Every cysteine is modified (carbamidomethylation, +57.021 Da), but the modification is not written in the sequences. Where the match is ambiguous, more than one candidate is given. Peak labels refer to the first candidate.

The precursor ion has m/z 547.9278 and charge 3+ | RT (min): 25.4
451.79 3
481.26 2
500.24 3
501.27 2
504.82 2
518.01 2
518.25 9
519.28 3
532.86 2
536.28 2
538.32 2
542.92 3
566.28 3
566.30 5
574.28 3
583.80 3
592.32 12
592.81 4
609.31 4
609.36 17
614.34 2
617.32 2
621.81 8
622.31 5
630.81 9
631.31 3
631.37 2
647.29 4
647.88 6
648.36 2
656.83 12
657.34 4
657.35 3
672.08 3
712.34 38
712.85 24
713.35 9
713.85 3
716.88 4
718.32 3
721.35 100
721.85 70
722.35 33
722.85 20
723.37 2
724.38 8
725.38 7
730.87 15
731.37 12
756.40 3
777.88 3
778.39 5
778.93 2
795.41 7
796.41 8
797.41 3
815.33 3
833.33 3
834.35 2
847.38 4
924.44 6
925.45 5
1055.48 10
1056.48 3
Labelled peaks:
y4: 538.32
y5: 609.36
y6: 724.38
y7: 795.41
y8: 924.44
y9: 1055.48
y11(2+): 656.83
y12(2+): 721.35
y13(2+): 777.88
b6: 718.32
b7: 847.38
b11(2+): 630.81
b13(2+): 730.87
y12-H2O(2+): 712.34
b11-H2O(2+): 621.81
y10(2+) or y5-NH3: 592.32
y9 isotope: 1056.48
Proposed sequence: SIEEKMEADARSIY (99%)
Mods: none
Molecular formula: C69H112N18O26S
Error: -6.1 ppm
Bond coverage: 11 of 13

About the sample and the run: The specimen is from Homo sapiens. Recorded for this sample: material: neural retina; clinical group: healthy (no visual impairment). Proteins were cut into peptides with chymotrypsin. Spectra from timsTOF Pro 2. Fragment tolerance: 0.5 m/z.